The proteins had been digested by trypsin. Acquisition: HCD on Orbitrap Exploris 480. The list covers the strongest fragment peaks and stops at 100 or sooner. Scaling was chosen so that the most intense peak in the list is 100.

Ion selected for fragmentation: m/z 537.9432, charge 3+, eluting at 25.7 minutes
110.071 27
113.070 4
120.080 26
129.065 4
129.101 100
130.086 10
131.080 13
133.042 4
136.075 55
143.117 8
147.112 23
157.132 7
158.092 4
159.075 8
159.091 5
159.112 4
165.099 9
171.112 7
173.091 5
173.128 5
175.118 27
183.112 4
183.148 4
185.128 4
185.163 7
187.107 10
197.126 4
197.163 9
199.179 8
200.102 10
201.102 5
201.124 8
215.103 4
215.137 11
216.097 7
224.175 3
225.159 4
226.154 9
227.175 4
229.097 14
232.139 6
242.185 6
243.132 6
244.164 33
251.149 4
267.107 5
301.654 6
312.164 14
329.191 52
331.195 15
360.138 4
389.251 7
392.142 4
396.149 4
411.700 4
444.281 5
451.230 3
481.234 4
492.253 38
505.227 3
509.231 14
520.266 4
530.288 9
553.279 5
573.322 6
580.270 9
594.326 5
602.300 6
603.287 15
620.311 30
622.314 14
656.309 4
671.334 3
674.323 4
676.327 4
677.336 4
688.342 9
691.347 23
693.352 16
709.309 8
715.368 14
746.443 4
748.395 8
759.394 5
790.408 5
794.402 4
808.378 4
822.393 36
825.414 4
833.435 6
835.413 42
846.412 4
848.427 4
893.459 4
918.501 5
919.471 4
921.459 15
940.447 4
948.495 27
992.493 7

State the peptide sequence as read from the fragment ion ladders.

The neutral mass of the precursor (m/z 537.9432, 3+) is 1610.808 Da.

y series, C-terminal residue first, counted from water plus a proton (19.018):
y1 175.118: +156.100 = R
y2 232.139: +57.021 = G
y3 329.191: +97.052 = P
y4 492.253: +163.062 = Y
y5 620.311: +128.058 = Q
y6 691.347: +71.036 = A
y7 790.408: +99.061 = V
Remaining mass between the last y ion and MH+: 821.41 = residues left unassigned

b ions read from the N-terminal end; the starting point is a proton (1.007):
b2 243.132: +242.125 = maybe E + L/I, or K + N; order not shown
b4 509.231: +266.099 = maybe E + H; order not shown
b5 622.314: +113.083 = L/I
b6 693.352: +71.038 = A
b7 822.393: +129.041 = E
b8 921.459: +99.066 = V
b9 992.493: +71.034 = A

Partial sequence: {242.125}{266.099}LAEVAQYPGR. Read L as L or I.

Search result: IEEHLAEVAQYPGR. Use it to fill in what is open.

- IE: calculated 242.127, observed 242.125
- EH: calculated 266.102, observed 266.099
Total: 1610.805 Da calculated, 1610.808 Da from the precursor.

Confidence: 99%
Annotation: y1 175.118, y2 232.139, y3 329.191, y3++ 165.099, y4 492.253, y5 620.311, y6 691.347, y7 790.408, b2 243.132, b4 509.231, b5 622.314, b6 693.352, b7 822.393, b7++ 411.700, b8 921.459, b9 992.493, y1-NH3 158.092, y3-NH3 312.164, y5-NH3 603.287, y6-NH3 674.323, y8-H2O++ 451.230, a2 215.137, a4 481.234, a7 794.402, internal EEH 396.149, imm. H 110.071, imm. Y 136.075
Likely interfering peptide: KLFDEISPK/2 at m/z 538.80, with y1 147.112, b2 242.185, y2 244.164, y3 331.195, b3 389.251, y4 444.281, y5 573.322, y6 688.342, b7 833.435, y7 835.413, y8 948.495